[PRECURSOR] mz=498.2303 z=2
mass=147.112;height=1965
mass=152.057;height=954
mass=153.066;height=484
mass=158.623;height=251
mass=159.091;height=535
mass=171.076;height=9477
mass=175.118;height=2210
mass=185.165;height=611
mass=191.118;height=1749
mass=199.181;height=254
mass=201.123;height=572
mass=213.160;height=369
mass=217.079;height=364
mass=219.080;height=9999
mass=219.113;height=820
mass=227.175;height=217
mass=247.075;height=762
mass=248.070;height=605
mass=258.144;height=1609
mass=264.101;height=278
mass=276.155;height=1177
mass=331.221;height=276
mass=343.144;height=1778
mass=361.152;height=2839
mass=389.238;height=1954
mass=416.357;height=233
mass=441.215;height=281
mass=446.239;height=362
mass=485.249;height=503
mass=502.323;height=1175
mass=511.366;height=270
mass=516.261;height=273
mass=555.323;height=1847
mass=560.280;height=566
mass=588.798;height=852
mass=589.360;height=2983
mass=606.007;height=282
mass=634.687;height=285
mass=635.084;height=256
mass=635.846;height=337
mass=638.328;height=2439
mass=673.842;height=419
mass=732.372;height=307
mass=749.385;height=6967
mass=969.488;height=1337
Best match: DMC[Carbamidomethyl]SLIEK
Match confidence: high
Modifications: carbamidomethylation on C3
Formula: C40H70N10O15S2
Calculated monoisotopic mass: 994.4464 Da
Error: -0.3 ppm
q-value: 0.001
Species: Caenorhabditis elegans
Precursor neutral mass: 994.446 Da
Order not shown by the fragments: D1-M2
Peak annotations:
mz,ion
147.112,y1
199.181,internal LI-CO
201.123,internal SL
219.080,a2
227.175,internal LI
247.075,b2
248.070,internal C[Carbamidomethyl]S
258.144,y2-H2O
276.155,y2
343.144,internal C[Carbamidomethyl]SL-H2O
361.152,internal C[Carbamidomethyl]SL
389.238,y3
502.323,y4
589.360,y5
749.385,y6

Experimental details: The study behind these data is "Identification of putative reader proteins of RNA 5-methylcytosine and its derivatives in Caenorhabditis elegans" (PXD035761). The sample material stems from Caenorhabditis elegans. Conditions of this sample: material: whole worm lysate, RNA bait pulldown; time: gravid adult; medium: NGM plates with E. coli HB101. Protein digestion was performed with trypsin. Data were collected on Q Exactive. Processing: isotope clusters collapsed and converted to charge 1; other peaks left as measured.